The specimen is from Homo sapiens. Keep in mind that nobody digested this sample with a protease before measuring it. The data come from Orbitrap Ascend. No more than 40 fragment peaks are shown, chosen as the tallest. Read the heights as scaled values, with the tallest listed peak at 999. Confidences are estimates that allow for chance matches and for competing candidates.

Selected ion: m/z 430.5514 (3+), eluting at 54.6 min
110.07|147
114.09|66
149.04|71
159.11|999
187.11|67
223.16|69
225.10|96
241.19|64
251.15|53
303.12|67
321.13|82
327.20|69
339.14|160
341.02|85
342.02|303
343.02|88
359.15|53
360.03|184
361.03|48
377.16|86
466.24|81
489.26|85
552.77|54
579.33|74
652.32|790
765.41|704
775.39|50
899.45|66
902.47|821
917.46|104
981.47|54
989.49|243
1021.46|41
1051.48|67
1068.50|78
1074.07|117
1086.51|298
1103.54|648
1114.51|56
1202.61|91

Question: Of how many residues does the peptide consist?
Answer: The peptide has 10 residues.

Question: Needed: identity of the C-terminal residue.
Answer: W = tryptophan.

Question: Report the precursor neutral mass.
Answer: Taking the proton mass 1.00728 off the m/z and then multiplying by 3 gives 1288.632 Da.

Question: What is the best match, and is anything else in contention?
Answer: SVNSHIYQRW (secure)

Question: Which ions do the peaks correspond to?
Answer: {"489.26": "y3", "652.32": "y4", "765.41": "y5", "902.47": "y6", "989.49": "y7", "1103.54": "y8", "1202.61": "y9", "187.11": "b2", "1086.51": "y8-NH3", "159.11": "a2", "223.16": "internal-HI-CO", "225.10": "internal-SH", "251.15": "internal-HI", "321.13": "internal-NSH-H2O", "339.14": "internal-NSH", "110.07": "immonium H"}

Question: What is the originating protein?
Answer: Sterile alpha motif domain-containing protein 9-like (SAMD9L, Q8IVG5), residues 581 to 590.